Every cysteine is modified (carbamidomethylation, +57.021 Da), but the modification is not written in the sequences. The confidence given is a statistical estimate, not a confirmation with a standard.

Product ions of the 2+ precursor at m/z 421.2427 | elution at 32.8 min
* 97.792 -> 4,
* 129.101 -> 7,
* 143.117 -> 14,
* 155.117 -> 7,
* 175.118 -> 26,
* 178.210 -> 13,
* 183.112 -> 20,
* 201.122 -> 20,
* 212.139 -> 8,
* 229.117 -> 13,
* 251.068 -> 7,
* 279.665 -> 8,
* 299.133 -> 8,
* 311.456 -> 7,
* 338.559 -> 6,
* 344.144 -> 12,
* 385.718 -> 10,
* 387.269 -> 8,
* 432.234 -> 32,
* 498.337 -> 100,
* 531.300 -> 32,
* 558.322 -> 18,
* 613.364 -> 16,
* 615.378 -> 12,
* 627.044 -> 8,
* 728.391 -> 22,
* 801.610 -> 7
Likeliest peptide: IDDPILR
Assignment confidence: 0.95
PTMs: none
Elemental formula: C37H64N10O12
Calculated mass: 840.4705 Da
Intensity explained: 47%
Cleavages seen: 4 of 6
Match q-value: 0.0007
Protein's organism: Mycolicibacterium smegmatis
Precursor neutral mass: 840.471 Da
Stretches of unproven order: P4-L6
Ions assigned: y1 at 175.118 | a2 at 201.122 | b2 at 229.117 | b3 at 344.144 | y4 at 498.337 | y5 at 613.364 | y6 at 728.391

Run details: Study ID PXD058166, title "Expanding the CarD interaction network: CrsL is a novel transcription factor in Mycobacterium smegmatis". The material is from Mycolicibacterium smegmatis. Sample conditions: material: cells; genotype: ApeB-FLAG; treatment: anhydrotetracycline induction; dose: 10 ng/mL anhydrotetracycline; time: stationary phase (24 h); medium: Middlebrook 7H9 with 0.2% glycerol and 0.05% Tween 80; extract: anti-FLAG immunoprecipitation eluate. The peptides come from proteins digested with trypsin. Instrument = Orbitrap Fusion Lumos; fragmentation = HCD.